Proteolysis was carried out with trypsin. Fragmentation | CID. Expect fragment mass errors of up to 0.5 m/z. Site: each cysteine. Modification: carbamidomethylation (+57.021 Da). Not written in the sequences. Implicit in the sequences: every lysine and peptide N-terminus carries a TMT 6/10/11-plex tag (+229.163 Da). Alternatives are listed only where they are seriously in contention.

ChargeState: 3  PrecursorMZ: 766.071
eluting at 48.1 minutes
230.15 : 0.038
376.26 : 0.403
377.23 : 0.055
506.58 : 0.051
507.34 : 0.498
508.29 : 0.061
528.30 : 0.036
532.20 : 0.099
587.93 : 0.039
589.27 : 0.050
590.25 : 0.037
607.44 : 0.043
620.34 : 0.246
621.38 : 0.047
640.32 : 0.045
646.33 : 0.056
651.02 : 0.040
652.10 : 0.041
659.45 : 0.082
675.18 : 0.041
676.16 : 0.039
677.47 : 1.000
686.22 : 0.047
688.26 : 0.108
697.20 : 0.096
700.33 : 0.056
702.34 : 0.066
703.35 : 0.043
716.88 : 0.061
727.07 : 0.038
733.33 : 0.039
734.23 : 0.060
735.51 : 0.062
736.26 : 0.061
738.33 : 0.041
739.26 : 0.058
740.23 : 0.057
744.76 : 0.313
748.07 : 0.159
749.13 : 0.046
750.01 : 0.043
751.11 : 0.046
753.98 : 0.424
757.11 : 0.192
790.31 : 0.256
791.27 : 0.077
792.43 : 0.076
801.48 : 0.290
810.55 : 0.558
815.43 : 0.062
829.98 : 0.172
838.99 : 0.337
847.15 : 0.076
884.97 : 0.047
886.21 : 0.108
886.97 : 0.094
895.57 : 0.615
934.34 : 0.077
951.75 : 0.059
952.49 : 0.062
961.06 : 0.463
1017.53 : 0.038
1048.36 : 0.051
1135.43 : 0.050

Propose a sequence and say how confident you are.
SSGAGGGSGSGGSGSGGLIGLMK (0.99)

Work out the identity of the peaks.
- y1, 376.26
- y1 isotope, 377.23
- y2, 507.34
- y2 isotope, 508.29
- b4, 532.20
- b5, 589.27
- y3, 620.34
- y3 isotope, 621.38
- b15++, 640.32
- b6, 646.33
- y4, 677.47
- b17-H2O++, 688.26
- b17++, 697.20
- b18-H2O++ or y15-H2O++, 744.76
- y15++ or b18++, 753.98
- b8 or y5, 790.31
- b19-H2O++, 801.48
- b19++, 810.55
- b20-H2O++, 829.98
- b20++, 838.99
- b21++, 895.57
- b10, 934.34
- b22++, 961.06
- y8, 1017.53
- b12, 1048.36
- b13, 1135.43

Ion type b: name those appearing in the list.
b4, b5, b6, b10, b12, b13, b15, b17, b19, b20, b21 and b22.